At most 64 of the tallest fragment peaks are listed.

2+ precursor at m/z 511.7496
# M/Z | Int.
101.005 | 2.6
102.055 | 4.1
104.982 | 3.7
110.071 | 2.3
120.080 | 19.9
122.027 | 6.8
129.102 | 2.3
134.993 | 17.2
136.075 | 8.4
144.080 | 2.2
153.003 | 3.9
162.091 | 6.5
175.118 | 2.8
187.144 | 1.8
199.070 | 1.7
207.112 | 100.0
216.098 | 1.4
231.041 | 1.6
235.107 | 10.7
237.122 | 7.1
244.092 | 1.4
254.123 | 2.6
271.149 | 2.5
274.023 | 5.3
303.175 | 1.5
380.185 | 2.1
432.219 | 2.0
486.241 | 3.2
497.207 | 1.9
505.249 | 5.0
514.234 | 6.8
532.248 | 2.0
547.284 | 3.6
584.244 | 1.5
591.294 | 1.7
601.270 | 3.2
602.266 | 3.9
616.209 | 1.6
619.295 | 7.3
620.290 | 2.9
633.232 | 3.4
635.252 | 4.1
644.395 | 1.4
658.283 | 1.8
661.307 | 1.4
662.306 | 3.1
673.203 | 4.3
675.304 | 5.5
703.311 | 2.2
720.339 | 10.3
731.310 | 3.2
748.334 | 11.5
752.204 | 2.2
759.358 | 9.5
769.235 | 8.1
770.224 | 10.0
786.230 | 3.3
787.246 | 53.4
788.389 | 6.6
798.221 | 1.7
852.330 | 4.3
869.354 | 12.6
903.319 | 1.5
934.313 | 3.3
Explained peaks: immonium E 102.06 | immonium Y 136.08 | y1 175.12 | a2 207.11 | b2 235.11 | y2 303.18 | y3 432.22 | y5-NH3 658.28 | y5 675.30 | y6 788.39
Leading candidate: AYLQDEQR 95%
Molecular formula: C43H67N13O16
Backbone bonds with an ion: 5 of 7
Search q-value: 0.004
From protein: Uncharacterized protein (VC_0913, Q9KTI9)
Protein's organism: Vibrio cholerae
Measured neutral mass: 1021.485 Da
Residues the ladder does not order: A1-Y2, Q4-D5

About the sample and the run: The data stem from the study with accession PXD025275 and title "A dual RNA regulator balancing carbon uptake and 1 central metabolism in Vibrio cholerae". The biological material was derived from Vibrio cholerae O1 biovar El Tor str. N16961. Sample details: material: cell lysate immunoprecipitate; genotype: wild type with empty vector control; treatment: anti-FLAG pull-down; medium: LB; time: mid-log phase. The peptides result from digestion with trypsin. Data were collected with HCD fragmentation on Q Exactive Plus.